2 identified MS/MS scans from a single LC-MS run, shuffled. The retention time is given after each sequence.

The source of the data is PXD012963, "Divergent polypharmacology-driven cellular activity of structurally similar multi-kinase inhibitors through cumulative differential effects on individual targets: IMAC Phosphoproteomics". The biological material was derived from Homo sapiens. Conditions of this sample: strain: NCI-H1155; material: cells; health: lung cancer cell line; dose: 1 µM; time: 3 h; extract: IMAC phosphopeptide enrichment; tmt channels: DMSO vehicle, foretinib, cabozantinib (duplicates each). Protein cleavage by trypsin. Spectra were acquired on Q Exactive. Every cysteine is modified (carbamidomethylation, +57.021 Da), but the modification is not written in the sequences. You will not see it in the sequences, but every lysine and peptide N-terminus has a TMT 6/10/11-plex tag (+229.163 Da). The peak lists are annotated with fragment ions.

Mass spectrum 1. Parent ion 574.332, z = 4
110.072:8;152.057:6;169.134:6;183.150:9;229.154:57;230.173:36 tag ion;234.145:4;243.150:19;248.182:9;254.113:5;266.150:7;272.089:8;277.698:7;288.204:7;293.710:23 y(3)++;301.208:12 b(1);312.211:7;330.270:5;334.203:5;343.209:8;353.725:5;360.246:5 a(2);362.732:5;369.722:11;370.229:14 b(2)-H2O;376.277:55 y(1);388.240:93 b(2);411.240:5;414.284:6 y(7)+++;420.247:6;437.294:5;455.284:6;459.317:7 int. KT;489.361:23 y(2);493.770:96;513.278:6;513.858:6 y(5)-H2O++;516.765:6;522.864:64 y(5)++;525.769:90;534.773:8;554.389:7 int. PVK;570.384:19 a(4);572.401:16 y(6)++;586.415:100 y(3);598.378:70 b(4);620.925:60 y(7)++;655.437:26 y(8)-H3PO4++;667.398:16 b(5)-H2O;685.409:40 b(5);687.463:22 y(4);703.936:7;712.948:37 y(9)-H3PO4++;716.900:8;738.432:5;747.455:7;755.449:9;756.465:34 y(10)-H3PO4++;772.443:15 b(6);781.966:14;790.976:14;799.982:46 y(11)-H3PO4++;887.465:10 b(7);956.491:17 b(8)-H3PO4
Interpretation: ASPLSSDS[Phospho]PVKTPIK, probability 0.99
tR = 33.4 min

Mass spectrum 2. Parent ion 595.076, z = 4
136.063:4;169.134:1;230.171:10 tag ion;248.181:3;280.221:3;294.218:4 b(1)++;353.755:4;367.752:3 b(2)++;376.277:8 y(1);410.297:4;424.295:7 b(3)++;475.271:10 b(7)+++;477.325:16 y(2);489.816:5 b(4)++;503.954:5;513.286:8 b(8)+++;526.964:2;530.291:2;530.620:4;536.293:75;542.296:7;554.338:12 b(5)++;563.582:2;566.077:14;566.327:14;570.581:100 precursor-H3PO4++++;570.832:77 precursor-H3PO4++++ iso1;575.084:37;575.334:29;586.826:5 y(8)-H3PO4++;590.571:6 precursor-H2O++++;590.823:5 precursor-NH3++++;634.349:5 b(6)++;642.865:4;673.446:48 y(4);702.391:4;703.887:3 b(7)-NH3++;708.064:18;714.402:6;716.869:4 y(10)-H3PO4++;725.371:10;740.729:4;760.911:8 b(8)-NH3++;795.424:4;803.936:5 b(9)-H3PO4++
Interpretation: KFLMECRNS[Phospho]PVTK, probability 0.99
tR = 30.7 min